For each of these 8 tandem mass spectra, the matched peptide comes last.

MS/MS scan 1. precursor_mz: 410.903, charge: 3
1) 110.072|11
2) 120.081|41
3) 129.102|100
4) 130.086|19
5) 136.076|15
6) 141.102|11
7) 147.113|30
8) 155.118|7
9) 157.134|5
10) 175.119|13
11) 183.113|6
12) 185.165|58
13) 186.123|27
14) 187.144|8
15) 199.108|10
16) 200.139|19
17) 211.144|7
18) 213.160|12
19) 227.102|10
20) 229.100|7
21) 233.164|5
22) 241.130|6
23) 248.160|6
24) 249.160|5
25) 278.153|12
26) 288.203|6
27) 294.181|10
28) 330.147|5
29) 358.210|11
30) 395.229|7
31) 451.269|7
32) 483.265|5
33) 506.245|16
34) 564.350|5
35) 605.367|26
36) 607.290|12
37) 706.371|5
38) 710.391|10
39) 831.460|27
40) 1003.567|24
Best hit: NITRPQINFK (0.90)
Elemental formula: C55H91N17O15
Peaks accounted for:
1) 110.072|11 (unassigned)
2) 120.081|41 (immonium F)
3) 129.102|100 (y1-H2O)
4) 130.086|19 (y1-NH3)
5) 136.076|15 (unassigned)
6) 141.102|11 (unassigned)
7) 147.113|30 (y1)
8) 155.118|7 (unassigned)
9) 157.134|5 (unassigned)
10) 175.119|13 (unassigned)
11) 183.113|6 (unassigned)
12) 185.165|58 (unassigned)
13) 186.123|27 (unassigned)
14) 187.144|8 (unassigned)
15) 199.108|10 (unassigned)
16) 200.139|19 (a2)
17) 211.144|7 (unassigned)
18) 213.160|12 (unassigned)
19) 227.102|10 (unassigned)
20) 229.100|7 (unassigned)
21) 233.164|5 (unassigned)
22) 241.130|6 (unassigned)
23) 248.160|6 (unassigned)
24) 249.160|5 (unassigned)
25) 278.153|12 (unassigned)
26) 288.203|6 (unassigned)
27) 294.181|10 (y2)
28) 330.147|5 (unassigned)
29) 358.210|11 (unassigned)
30) 395.229|7 (unassigned)
31) 451.269|7 (unassigned)
32) 483.265|5 (internal-TRPQ)
33) 506.245|16 (unassigned)
34) 564.350|5 (unassigned)
35) 605.367|26 (unassigned)
36) 607.290|12 (unassigned)
37) 706.371|5 (unassigned)
38) 710.391|10 (b6)
39) 831.460|27 (unassigned)
40) 1003.567|24 (y8)

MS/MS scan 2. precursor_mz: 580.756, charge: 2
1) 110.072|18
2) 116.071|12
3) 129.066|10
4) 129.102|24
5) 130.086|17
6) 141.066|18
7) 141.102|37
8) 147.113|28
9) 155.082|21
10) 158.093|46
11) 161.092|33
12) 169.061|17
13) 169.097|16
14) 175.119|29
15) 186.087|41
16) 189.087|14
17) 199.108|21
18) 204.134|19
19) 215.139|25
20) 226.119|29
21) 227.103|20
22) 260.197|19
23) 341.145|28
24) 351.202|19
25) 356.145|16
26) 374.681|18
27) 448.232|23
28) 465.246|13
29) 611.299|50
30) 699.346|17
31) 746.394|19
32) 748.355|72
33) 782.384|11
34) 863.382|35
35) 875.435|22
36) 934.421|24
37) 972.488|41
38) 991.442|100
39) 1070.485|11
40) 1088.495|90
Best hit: NAEM[+15.9949]SFNFGK (0.99)
Elemental formula: C50H73N13O17S
Peaks accounted for:
1) 110.072|18 (unassigned)
2) 116.071|12 (unassigned)
3) 129.066|10 (unassigned)
4) 129.102|24 (y1-H2O)
5) 130.086|17 (y1-NH3)
6) 141.066|18 (unassigned)
7) 141.102|37 (unassigned)
8) 147.113|28 (y1)
9) 155.082|21 (unassigned)
10) 158.093|46 (a2)
11) 161.092|33 (unassigned)
12) 169.061|17 (b2-NH3)
13) 169.097|16 (unassigned)
14) 175.119|29 (unassigned)
15) 186.087|41 (b2)
16) 189.087|14 (unassigned)
17) 199.108|21 (unassigned)
18) 204.134|19 (y2)
19) 215.139|25 (unassigned)
20) 226.119|29 (unassigned)
21) 227.103|20 (unassigned)
22) 260.197|19 (unassigned)
23) 341.145|28 (unassigned)
24) 351.202|19 (y3)
25) 356.145|16 (unassigned)
26) 374.681|18 (unassigned)
27) 448.232|23 (unassigned)
28) 465.246|13 (y4)
29) 611.299|50 (unassigned)
30) 699.346|17 (y6)
31) 746.394|19 (unassigned)
32) 748.355|72 (unassigned)
33) 782.384|11 (y7-CH4SO)
34) 863.382|35 (unassigned)
35) 875.435|22 (unassigned)
36) 934.421|24 (unassigned)
37) 972.488|41 (unassigned)
38) 991.442|100 (unassigned)
39) 1070.485|11 (unassigned)
40) 1088.495|90 (unassigned)

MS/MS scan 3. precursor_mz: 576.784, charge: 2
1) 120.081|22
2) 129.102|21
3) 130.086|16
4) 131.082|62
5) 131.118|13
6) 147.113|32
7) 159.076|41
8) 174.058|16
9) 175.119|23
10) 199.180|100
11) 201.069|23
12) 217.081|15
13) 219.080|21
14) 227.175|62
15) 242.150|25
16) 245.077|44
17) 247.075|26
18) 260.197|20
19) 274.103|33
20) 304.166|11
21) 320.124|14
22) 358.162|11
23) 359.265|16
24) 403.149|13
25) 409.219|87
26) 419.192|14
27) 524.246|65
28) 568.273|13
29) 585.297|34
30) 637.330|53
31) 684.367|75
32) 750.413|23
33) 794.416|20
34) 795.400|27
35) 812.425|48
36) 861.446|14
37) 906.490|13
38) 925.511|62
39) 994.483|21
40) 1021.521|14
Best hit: MDEDGFVVIK (0.99)
Elemental formula: C51H81N11O17S
Peaks accounted for:
1) 120.081|22 (immonium F)
2) 129.102|21 (y1-H2O)
3) 130.086|16 (y1-NH3)
4) 131.082|62 (unassigned)
5) 131.118|13 (unassigned)
6) 147.113|32 (y1)
7) 159.076|41 (unassigned)
8) 174.058|16 (unassigned)
9) 175.119|23 (unassigned)
10) 199.180|100 (unassigned)
11) 201.069|23 (unassigned)
12) 217.081|15 (unassigned)
13) 219.080|21 (a2)
14) 227.175|62 (unassigned)
15) 242.150|25 (unassigned)
16) 245.077|44 (unassigned)
17) 247.075|26 (b2)
18) 260.197|20 (y2)
19) 274.103|33 (unassigned)
20) 304.166|11 (unassigned)
21) 320.124|14 (unassigned)
22) 358.162|11 (unassigned)
23) 359.265|16 (y3)
24) 403.149|13 (unassigned)
25) 409.219|87 (unassigned)
26) 419.192|14 (unassigned)
27) 524.246|65 (unassigned)
28) 568.273|13 (prec-NH3²⁺)
29) 585.297|34 (unassigned)
30) 637.330|53 (unassigned)
31) 684.367|75 (unassigned)
32) 750.413|23 (unassigned)
33) 794.416|20 (unassigned)
34) 795.400|27 (unassigned)
35) 812.425|48 (unassigned)
36) 861.446|14 (unassigned)
37) 906.490|13 (y8)
38) 925.511|62 (unassigned)
39) 994.483|21 (unassigned)
40) 1021.521|14 (y9)

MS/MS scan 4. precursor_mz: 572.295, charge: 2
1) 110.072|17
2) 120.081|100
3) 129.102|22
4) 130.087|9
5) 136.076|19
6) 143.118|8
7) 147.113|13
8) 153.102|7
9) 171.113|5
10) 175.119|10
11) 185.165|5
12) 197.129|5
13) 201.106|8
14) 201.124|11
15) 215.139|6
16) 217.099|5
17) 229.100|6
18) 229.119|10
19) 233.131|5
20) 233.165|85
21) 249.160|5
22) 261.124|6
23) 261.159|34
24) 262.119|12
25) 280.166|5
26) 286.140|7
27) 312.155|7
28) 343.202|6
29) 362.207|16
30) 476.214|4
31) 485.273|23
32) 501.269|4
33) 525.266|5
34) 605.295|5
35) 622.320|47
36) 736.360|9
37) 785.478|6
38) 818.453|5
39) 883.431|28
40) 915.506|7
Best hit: FIFNPYTNK (0.99)
Elemental formula: C56H78N12O14
Peaks accounted for:
1) 110.072|17 (unassigned)
2) 120.081|100 (immonium F)
3) 129.102|22 (y1-H2O)
4) 130.087|9 (y1-NH3)
5) 136.076|19 (immonium Y)
6) 143.118|8 (unassigned)
7) 147.113|13 (y1)
8) 153.102|7 (unassigned)
9) 171.113|5 (unassigned)
10) 175.119|10 (unassigned)
11) 185.165|5 (unassigned)
12) 197.129|5 (unassigned)
13) 201.106|8 (unassigned)
14) 201.124|11 (unassigned)
15) 215.139|6 (unassigned)
16) 217.099|5 (unassigned)
17) 229.100|6 (unassigned)
18) 229.119|10 (unassigned)
19) 233.131|5 (unassigned)
20) 233.165|85 (a2)
21) 249.160|5 (unassigned)
22) 261.124|6 (internal-PY)
23) 261.159|34 (b2)
24) 262.119|12 (internal-FN)
25) 280.166|5 (unassigned)
26) 286.140|7 (unassigned)
27) 312.155|7 (unassigned)
28) 343.202|6 (unassigned)
29) 362.207|16 (y3)
30) 476.214|4 (internal-NPYT)
31) 485.273|23 (unassigned)
32) 501.269|4 (unassigned)
33) 525.266|5 (y4)
34) 605.295|5 (y5-NH3)
35) 622.320|47 (y5)
36) 736.360|9 (y6)
37) 785.478|6 (unassigned)
38) 818.453|5 (unassigned)
39) 883.431|28 (b7)
40) 915.506|7 (unassigned)

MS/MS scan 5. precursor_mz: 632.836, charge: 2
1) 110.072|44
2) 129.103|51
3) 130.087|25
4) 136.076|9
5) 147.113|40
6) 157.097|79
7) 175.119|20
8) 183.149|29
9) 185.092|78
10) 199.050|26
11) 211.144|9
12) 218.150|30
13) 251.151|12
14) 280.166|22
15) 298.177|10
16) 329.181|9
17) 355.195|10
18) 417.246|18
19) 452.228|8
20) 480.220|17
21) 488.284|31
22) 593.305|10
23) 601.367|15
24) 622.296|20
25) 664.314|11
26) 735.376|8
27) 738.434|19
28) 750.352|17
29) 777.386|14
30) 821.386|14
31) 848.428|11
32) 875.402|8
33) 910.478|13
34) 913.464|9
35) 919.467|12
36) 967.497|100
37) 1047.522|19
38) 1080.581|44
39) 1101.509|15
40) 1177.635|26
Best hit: SPIGGDHLAAQAK (0.99)
Elemental formula: C54H89N17O18
Peaks accounted for:
1) 110.072|44 (immonium H)
2) 129.103|51 (y1-H2O)
3) 130.087|25 (y1-NH3)
4) 136.076|9 (unassigned)
5) 147.113|40 (y1)
6) 157.097|79 (a2)
7) 175.119|20 (unassigned)
8) 183.149|29 (internal-PI-CO)
9) 185.092|78 (b2)
10) 199.050|26 (unassigned)
11) 211.144|9 (internal-PI)
12) 218.150|30 (y2)
13) 251.151|12 (internal-HL)
14) 280.166|22 (b3-H2O)
15) 298.177|10 (b3)
16) 329.181|9 (y3-NH3)
17) 355.195|10 (b4)
18) 417.246|18 (y4)
19) 452.228|8 (unassigned)
20) 480.220|17 (unassigned)
21) 488.284|31 (y5)
22) 593.305|10 (unassigned)
23) 601.367|15 (y6)
24) 622.296|20 (unassigned)
25) 664.314|11 (unassigned)
26) 735.376|8 (unassigned)
27) 738.434|19 (unassigned)
28) 750.352|17 (unassigned)
29) 777.386|14 (b8)
30) 821.386|14 (unassigned)
31) 848.428|11 (b9)
32) 875.402|8 (unassigned)
33) 910.478|13 (y9)
34) 913.464|9 (unassigned)
35) 919.467|12 (b10)
36) 967.497|100 (y10)
37) 1047.522|19 (b11)
38) 1080.581|44 (y11)
39) 1101.509|15 (unassigned)
40) 1177.635|26 (y12)

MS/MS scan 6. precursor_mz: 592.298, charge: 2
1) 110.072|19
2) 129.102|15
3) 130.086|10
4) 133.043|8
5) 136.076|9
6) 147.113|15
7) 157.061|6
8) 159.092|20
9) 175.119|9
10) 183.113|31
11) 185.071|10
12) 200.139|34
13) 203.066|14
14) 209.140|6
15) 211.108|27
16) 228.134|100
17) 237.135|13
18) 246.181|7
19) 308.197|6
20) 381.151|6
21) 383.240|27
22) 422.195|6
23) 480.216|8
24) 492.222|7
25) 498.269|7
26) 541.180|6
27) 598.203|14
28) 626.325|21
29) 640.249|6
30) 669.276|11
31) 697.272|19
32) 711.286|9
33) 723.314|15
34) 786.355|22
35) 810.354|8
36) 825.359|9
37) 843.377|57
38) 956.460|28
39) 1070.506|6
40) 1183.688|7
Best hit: LNLGC[+57.0215]GADHVK (0.99)
Elemental formula: C49H82N16O16S
Peaks accounted for:
1) 110.072|19 (immonium H)
2) 129.102|15 (y1-H2O)
3) 130.086|10 (y1-NH3)
4) 133.043|8 (immonium C(cam))
5) 136.076|9 (unassigned)
6) 147.113|15 (y1)
7) 157.061|6 (unassigned)
8) 159.092|20 (unassigned)
9) 175.119|9 (unassigned)
10) 183.113|31 (unassigned)
11) 185.071|10 (unassigned)
12) 200.139|34 (a2)
13) 203.066|14 (unassigned)
14) 209.140|6 (internal-HV-CO)
15) 211.108|27 (b2-NH3)
16) 228.134|100 (b2)
17) 237.135|13 (internal-HV)
18) 246.181|7 (y2)
19) 308.197|6 (unassigned)
20) 381.151|6 (internal-GADH)
21) 383.240|27 (y3)
22) 422.195|6 (y8²⁺)
23) 480.216|8 (unassigned)
24) 492.222|7 (unassigned)
25) 498.269|7 (y4)
26) 541.180|6 (unassigned)
27) 598.203|14 (unassigned)
28) 626.325|21 (y6)
29) 640.249|6 (unassigned)
30) 669.276|11 (unassigned)
31) 697.272|19 (unassigned)
32) 711.286|9 (unassigned)
33) 723.314|15 (unassigned)
34) 786.355|22 (y7)
35) 810.354|8 (unassigned)
36) 825.359|9 (unassigned)
37) 843.377|57 (y8)
38) 956.460|28 (y9)
39) 1070.506|6 (y10)
40) 1183.688|7 (unassigned)

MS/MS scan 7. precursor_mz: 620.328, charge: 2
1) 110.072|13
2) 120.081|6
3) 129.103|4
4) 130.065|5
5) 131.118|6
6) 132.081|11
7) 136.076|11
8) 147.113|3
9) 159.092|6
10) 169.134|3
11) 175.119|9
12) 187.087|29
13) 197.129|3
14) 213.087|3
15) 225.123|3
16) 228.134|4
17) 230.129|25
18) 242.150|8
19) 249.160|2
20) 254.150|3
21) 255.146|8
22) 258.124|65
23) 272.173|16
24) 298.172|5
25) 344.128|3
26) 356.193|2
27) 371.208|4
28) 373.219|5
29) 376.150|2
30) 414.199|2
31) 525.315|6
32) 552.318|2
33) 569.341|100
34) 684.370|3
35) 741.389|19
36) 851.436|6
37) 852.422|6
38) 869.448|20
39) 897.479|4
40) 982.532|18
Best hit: AWLQGDPVTPR (0.99)
Elemental formula: C56H86N16O16
Peaks accounted for:
1) 110.072|13 (unassigned)
2) 120.081|6 (unassigned)
3) 129.103|4 (unassigned)
4) 130.065|5 (unassigned)
5) 131.118|6 (unassigned)
6) 132.081|11 (unassigned)
7) 136.076|11 (unassigned)
8) 147.113|3 (unassigned)
9) 159.092|6 (immonium W)
10) 169.134|3 (internal-PV-CO)
11) 175.119|9 (y1)
12) 187.087|29 (unassigned)
13) 197.129|3 (internal-PV)
14) 213.087|3 (internal-DP)
15) 225.123|3 (unassigned)
16) 228.134|4 (unassigned)
17) 230.129|25 (a2)
18) 242.150|8 (internal-LQ)
19) 249.160|2 (unassigned)
20) 254.150|3 (unassigned)
21) 255.146|8 (y2-NH3)
22) 258.124|65 (b2)
23) 272.173|16 (y2)
24) 298.172|5 (unassigned)
25) 344.128|3 (unassigned)
26) 356.193|2 (y3-NH3)
27) 371.208|4 (b3)
28) 373.219|5 (y3)
29) 376.150|2 (unassigned)
30) 414.199|2 (internal-LQGD)
31) 525.315|6 (unassigned)
32) 552.318|2 (y5-NH3)
33) 569.341|100 (y5)
34) 684.370|3 (y6)
35) 741.389|19 (y7)
36) 851.436|6 (y8-H2O)
37) 852.422|6 (y8-NH3)
38) 869.448|20 (y8)
39) 897.479|4 (unassigned)
40) 982.532|18 (y9)

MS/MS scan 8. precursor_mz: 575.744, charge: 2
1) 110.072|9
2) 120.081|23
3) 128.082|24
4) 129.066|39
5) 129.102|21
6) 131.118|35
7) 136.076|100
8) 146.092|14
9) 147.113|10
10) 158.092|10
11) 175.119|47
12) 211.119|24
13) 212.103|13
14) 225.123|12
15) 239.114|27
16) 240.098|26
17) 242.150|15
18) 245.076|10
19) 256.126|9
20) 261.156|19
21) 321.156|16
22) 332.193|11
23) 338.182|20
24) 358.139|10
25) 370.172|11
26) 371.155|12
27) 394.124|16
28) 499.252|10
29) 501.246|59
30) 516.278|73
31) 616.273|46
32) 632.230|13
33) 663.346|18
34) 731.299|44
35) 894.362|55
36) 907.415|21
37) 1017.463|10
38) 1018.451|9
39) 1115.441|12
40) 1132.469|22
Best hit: QQYDDYYR (0.99)
Elemental formula: C51H67N13O18
Peaks accounted for:
1) 110.072|9 (unassigned)
2) 120.081|23 (unassigned)
3) 128.082|24 (unassigned)
4) 129.066|39 (unassigned)
5) 129.102|21 (unassigned)
6) 131.118|35 (unassigned)
7) 136.076|100 (immonium Y)
8) 146.092|14 (unassigned)
9) 147.113|10 (unassigned)
10) 158.092|10 (y1-NH3)
11) 175.119|47 (y1)
12) 211.119|24 (unassigned)
13) 212.103|13 (unassigned)
14) 225.123|12 (unassigned)
15) 239.114|27 (b2-H2O)
16) 240.098|26 (b2-NH3)
17) 242.150|15 (unassigned)
18) 245.076|10 (unassigned)
19) 256.126|9 (unassigned)
20) 261.156|19 (unassigned)
21) 321.156|16 (y2-NH3)
22) 332.193|11 (unassigned)
23) 338.182|20 (y2)
24) 358.139|10 (unassigned)
25) 370.172|11 (unassigned)
26) 371.155|12 (unassigned)
27) 394.124|16 (internal-YDD)
28) 499.252|10 (unassigned)
29) 501.246|59 (y3)
30) 516.278|73 (unassigned)
31) 616.273|46 (y4)
32) 632.230|13 (b5-H2O)
33) 663.346|18 (unassigned)
34) 731.299|44 (y5)
35) 894.362|55 (y6)
36) 907.415|21 (unassigned)
37) 1017.463|10 (unassigned)
38) 1018.451|9 (unassigned)
39) 1115.441|12 (unassigned)
40) 1132.469|22 (unassigned)

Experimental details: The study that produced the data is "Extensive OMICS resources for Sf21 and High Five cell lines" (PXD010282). Species in the dataset: Spodoptera frugiperda and Trichoplusia ni. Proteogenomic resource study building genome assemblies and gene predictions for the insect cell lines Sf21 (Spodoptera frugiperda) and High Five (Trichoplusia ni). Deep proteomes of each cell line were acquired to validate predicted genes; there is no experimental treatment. Digestion was done with trypsin. These are deconvoluted peaks, so an ion of higher charge, the precursor included, can appear at its 1+ m/z.